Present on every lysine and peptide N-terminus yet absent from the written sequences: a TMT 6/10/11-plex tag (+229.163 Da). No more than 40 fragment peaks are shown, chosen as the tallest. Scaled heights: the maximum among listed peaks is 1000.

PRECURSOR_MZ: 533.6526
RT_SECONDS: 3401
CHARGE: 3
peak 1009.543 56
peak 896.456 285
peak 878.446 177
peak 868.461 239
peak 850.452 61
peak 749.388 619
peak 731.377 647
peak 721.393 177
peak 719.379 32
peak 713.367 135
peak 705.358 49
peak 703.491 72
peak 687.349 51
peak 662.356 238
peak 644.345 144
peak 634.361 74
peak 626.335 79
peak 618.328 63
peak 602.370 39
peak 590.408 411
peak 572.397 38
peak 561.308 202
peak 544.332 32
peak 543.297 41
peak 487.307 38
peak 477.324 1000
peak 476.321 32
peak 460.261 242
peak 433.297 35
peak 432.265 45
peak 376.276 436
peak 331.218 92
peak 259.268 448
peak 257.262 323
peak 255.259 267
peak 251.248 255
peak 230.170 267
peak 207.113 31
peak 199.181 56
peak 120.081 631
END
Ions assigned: imm. F = 120.081 | intact tag = 230.170 | b1 = 331.218 | y1 = 376.276 | a2 = 432.265 | b2 = 460.261 | y2 = 477.324 | b3-H2O = 543.297 | b3 = 561.308 | y3-H2O = 572.397 | y3 = 590.408 | a4 = 634.361 | b4-H2O = 644.345 | b4 = 662.356 | y4 = 703.491 | a5 = 721.393 | b5-H2O = 731.377 | b5 = 749.388 | a6 = 868.461 | b6-H2O = 878.446 | b6 = 896.456 | b7 = 1009.543
Match: TETTSFLITK
P(correct): 99%
Mods: only the fixed ones | Elemental formula: C67[13C]8H125N13[15N]2O22 | Precursor mass error: +1.7 ppm | Explained intensity: 75% | Backbone bonds with an ion: 9 of 9 | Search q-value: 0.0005 | Neutral mass: 1597.936 Da

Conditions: The origin of the sample is Lathyrus oleraceus subsp. oleraceus. The sample: material: seed protein isolate. The peptides come from proteins digested with trypsin. MS used: Q Exactive.